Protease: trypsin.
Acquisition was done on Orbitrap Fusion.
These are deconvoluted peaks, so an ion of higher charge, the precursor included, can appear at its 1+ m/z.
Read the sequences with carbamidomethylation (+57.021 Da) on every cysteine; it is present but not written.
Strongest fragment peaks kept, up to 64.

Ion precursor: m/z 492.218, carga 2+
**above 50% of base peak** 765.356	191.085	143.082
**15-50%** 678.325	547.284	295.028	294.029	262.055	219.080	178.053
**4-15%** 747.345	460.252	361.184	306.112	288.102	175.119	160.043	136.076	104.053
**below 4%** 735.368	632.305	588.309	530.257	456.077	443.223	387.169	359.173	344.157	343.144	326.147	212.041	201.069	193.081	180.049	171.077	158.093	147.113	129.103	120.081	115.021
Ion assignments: y1 (175.12), y3 (361.18), y4 (460.25), y5 (547.28), y6 (678.33), y7 (765.36), b2 (219.08), b3 (306.11), y1-NH3 (158.09), y3-NH3 (344.16), y4-NH3 (443.22), y5-NH3 (530.26), y7-H2O (747.35), b2-H2O (201.07), b3-H2O (288.10), a2 (191.09), Imm-M (104.05)
First choice: SMSMSVGER
Probability correct: 99%
Formula: C37H66N12O15S2
Calculated monoisotopic mass: 982.4212 Da
Bond coverage: 6 of 8
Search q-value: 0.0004
Observed mass: 982.421 Da
Order not shown by the fragments: S1-M2, G7-E8